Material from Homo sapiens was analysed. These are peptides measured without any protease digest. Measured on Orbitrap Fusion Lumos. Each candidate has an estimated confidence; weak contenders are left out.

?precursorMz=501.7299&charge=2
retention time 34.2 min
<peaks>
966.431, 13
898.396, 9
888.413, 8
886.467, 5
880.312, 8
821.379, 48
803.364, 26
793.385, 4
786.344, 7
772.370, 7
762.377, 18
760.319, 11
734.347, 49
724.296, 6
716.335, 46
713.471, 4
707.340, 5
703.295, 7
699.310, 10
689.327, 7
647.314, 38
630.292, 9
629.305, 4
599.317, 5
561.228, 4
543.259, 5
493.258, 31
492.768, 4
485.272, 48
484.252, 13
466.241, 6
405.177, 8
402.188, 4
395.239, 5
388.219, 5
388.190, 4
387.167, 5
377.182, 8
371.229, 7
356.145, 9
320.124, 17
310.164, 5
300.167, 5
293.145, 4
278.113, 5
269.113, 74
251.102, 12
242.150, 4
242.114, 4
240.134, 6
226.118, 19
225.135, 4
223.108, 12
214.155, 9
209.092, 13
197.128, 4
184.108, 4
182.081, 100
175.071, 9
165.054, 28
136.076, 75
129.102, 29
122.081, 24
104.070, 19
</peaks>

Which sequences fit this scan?
NKGPSYSSY
Confidence: very high, 99%

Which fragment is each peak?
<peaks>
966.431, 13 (n/a)
898.396, 9 (n/a)
888.413, 8 (y8)
886.467, 5 (n/a)
880.312, 8 (n/a)
821.379, 48 (b8)
803.364, 26 (b8-H2O)
793.385, 4 (a8)
786.344, 7 (n/a)
772.370, 7 (n/a)
762.377, 18 (n/a)
760.319, 11 (y7)
734.347, 49 (b7)
724.296, 6 (n/a)
716.335, 46 (b7-H2O)
713.471, 4 (n/a)
707.340, 5 (n/a)
703.295, 7 (y6)
699.310, 10 (n/a)
689.327, 7 (n/a)
647.314, 38 (b6)
630.292, 9 (b6-NH3)
629.305, 4 (b6-H2O)
599.317, 5 (n/a)
561.228, 4 (n/a)
543.259, 5 (n/a)
493.258, 31 (n/a)
492.768, 4 (n/a)
485.272, 48 (n/a)
484.252, 13 (b5)
466.241, 6 (b5-H2O)
405.177, 8 (int. GPSY)
402.188, 4 (b8-H2O(2+))
395.239, 5 (n/a)
388.219, 5 (n/a)
388.190, 4 (n/a)
387.167, 5 (n/a)
377.182, 8 (n/a)
371.229, 7 (n/a)
356.145, 9 (y3)
320.124, 17 (n/a)
310.164, 5 (n/a)
300.167, 5 (b3)
293.145, 4 (n/a)
278.113, 5 (n/a)
269.113, 74 (y2)
251.102, 12 (y2-H2O)
242.150, 4 (n/a)
242.114, 4 (int. GPS)
240.134, 6 (n/a)
226.118, 19 (b2-NH3)
225.135, 4 (b2-H2O)
223.108, 12 (n/a)
214.155, 9 (n/a)
209.092, 13 (n/a)
197.128, 4 (n/a)
184.108, 4 (n/a)
182.081, 100 (y1)
175.071, 9 (int. SS)
165.054, 28 (n/a)
136.076, 75 (Imm-Y)
129.102, 29 (n/a)
122.081, 24 (n/a)
104.070, 19 (n/a)
</peaks>

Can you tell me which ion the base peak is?
m/z: 182.081 | Ion: y1 | Description: the last residue (Y), charge 1+